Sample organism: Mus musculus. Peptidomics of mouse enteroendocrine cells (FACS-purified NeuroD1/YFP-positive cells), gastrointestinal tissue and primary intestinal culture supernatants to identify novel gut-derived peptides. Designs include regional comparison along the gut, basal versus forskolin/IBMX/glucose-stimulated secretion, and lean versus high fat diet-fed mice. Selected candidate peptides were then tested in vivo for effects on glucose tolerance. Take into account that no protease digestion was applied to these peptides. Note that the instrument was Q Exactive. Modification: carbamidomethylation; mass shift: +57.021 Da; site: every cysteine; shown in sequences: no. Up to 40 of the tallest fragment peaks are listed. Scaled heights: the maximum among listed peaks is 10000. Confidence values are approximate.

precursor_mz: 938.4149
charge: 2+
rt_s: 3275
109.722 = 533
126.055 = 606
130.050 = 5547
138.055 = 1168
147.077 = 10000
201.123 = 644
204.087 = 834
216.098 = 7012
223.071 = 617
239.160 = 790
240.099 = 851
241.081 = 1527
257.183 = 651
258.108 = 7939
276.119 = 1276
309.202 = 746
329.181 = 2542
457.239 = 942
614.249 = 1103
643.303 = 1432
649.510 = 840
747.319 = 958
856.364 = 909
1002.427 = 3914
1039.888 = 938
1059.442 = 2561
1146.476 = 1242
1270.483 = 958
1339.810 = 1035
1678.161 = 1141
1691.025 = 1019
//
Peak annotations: 130.05 is y1-NH3, 147.08 is y1, 216.10 is b2, 258.11 is y2-H2O, 276.12 is y2, 329.18 is b3, 457.24 is b4, 643.30 is b6, 747.32 is y6, 856.36 is b9-H2O, 1002.43 is y9, 1059.44 is y10, 1146.48 is y11
Proposed sequence: SQLQDASSGPGTNEDLEQ
How sure: secure
Mods: none | Calculated monoisotopic mass: 1874.8130 Da | Error: +1.2 ppm | Backbone bonds with an ion: 10 of 17 | Protein: Gastrin (Gast, P48757) | Protein positions: 27-44 | Species: Mus musculus | Observed mass: 1874.815 Da | Residues whose order the peaks leave open: S1-Q2, D5-A6, P10-T12, N13-L16